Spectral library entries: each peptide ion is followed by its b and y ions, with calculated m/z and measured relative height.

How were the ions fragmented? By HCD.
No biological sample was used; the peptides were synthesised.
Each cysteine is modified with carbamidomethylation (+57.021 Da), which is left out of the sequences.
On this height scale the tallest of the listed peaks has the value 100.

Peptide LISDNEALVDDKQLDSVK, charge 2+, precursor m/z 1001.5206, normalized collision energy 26
147.113	19.6 y1
227.175	7.4 b2
246.181	5.2 y2
314.207	5.2 b3
333.213	55.5 y3
448.240	17.7 y4
561.324	15.2 y5
672.320	18.1 b6
689.383	15.9 y6
743.357	32.5 b7
787.407	36.3 y14(2+)
817.478	18.8 y7
844.921	13.0 y15(2+)
856.441	18.2 b8
888.437	100.0 y16(2+)
932.505	36.5 y8
944.979	7.4 y17(2+)
955.509	20.2 b9
1047.532	83.0 y9
1070.536	12.6 b10
1146.600	64.9 y10
1259.684	36.7 y11
1330.721	33.8 y12
1459.764	4.0 y13
1669.828	6.9 b15

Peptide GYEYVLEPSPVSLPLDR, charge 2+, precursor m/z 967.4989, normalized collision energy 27
175.119	4.2 y1
221.092	7.6 b2
350.135	15.0 b3
500.283	14.2 y4
513.198	12.4 b4
540.806	2.2 y10(2+)
612.266	11.3 b5
613.367	2.2 y5
700.399	5.1 y6
725.350	9.4 b6
854.393	12.8 b7
896.520	6.7 y8
983.552	3.4 y9
1080.605	100.0 y10
1209.647	24.3 y11
1322.731	21.5 y12
1421.800	4.8 y13

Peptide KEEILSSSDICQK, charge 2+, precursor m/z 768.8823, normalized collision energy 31
147.113	13.8 y1
258.145	33.8 b2
275.171	14.8 y2
387.187	21.2 b3
435.202	44.5 y3
495.243	1.6 b9(2+)
500.271	32.2 b4
519.250	1.0 y9(2+)
548.286	36.9 y4
613.356	32.0 b5
663.313	10.1 y5
700.388	12.2 b6
750.345	23.9 y6
787.420	6.6 b7
837.377	36.3 y7
874.452	2.8 b8
924.409	100.0 y8
989.479	29.6 b9
1037.493	80.5 y9
1102.563	19.0 b10
1150.577	26.8 y10
1262.593	11.3 b11
1279.620	32.3 y11
1390.652	8.8 b12
1408.662	23.9 y12

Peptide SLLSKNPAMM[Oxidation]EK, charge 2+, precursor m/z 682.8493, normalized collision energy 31
147.113	19.5 y1
201.123	87.8 b2
276.155	16.8 y2
314.207	26.1 b3
401.239	13.3 b4
423.191	20.0 y3
482.733	10.1 y8(2+)
526.249	25.1 y9(2+)
529.334	4.2 b5
554.231	16.8 y4
582.791	41.7 y10(2+)
625.268	4.4 y5
639.333	3.8 y11(2+)
643.377	35.5 b6
722.321	100.0 y6
811.467	7.8 b8
836.364	59.9 y7
942.508	4.5 b9
964.459	22.7 y8
1051.491	51.9 y9
1089.543	3.1 b10
1164.575	25.6 y10